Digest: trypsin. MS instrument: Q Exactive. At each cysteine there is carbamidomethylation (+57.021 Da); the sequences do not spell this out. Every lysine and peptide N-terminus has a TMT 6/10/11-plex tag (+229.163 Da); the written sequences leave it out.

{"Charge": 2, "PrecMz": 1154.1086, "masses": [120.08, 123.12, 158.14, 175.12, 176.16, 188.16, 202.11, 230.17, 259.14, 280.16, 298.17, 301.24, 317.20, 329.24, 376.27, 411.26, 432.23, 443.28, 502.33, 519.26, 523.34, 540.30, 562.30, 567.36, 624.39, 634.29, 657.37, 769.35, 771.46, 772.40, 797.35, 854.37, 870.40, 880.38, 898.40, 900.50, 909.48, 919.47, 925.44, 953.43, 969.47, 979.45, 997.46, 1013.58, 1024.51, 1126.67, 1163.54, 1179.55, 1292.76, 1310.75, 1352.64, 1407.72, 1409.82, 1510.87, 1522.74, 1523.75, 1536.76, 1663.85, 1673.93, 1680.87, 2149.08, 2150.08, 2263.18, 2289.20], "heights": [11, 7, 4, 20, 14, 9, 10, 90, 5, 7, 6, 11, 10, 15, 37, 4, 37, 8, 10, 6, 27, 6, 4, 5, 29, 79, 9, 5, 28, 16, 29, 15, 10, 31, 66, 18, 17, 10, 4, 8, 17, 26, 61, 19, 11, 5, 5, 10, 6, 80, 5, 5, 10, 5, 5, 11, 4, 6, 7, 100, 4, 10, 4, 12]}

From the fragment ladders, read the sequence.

The precursor ion at m/z 1154.1086 carries charge 2+, so its neutral mass is 2306.203 Da.

y series read C-terminus first; origin at water plus a proton (19.018):
y1 376.27: +357.25 = K(+229.16)
y2 523.34: +147.07 = F
y3 624.39: +101.05 = T
y4 771.46: +147.07 = F
y5 900.50: +129.04 = E
y6 1013.58: +113.08 = L/I
y7 1126.67: +113.09 = L/I
y9 1310.75: +184.08 = a gap (could be P + S, in either order)
y10 1409.82: +99.07 = V
y11 1510.87: +101.05 = T
y12 1673.93: +163.06 = Y
The last y ion falls 633.28 short of MH+, which corresponds to a gap, left open

The b ladder begins at 1.007 (a proton) and is read from the N-terminus:
b1 317.20: +316.19 = S with the terminal +229.16
b2 432.23: +115.03 = D
b3 519.26: +87.03 = S
b4 634.29: +115.03 = D
b5 797.35: +163.06 = Y
b6 898.40: +101.05 = T
b7 997.46: +99.06 = V
b(n) 1407.72: +410.26 = a gap, left open
b(n) 1536.76: +129.04 = E

Partial sequence: SDSDYTV[184.08]LLEFTFK. Mass does not tell L from I, so L stands for either.

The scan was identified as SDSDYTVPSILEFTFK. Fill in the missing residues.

184.08 Da is PS, whose residues add up to 184.085.
Total: 2306.209 Da calculated, 2306.203 Da from the precursor.

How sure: 99%
Ion assignments: tag ion = 230.17 | y9 = 1310.75 | b4 = 634.29 | b6 = 898.40 | b7 = 997.46 | b2 = 432.23 | y1 = 376.27 | b6-H2O = 880.38 | b5 = 797.35 | y3 = 624.39 | y4 = 771.46 | y2 = 523.34 | b7-H2O = 979.45 | y6 = 1013.58 | y5 = 900.50 | a7 = 969.47 | immonium F = 120.08 | a6 = 870.40 | b1 = 317.20 | y10 = 1409.82 | y12 = 1673.93 | internal TVP-H2O = 280.16 | internal PSILE = 540.30 | internal TVP = 298.17 | b3 = 519.26 | y7 = 1126.67 | a5 = 769.35 | y11 = 1510.87 | b11 = 1407.72 | b9-H2O = 1163.54 | b12 = 1536.76 | internal PSIL = 411.26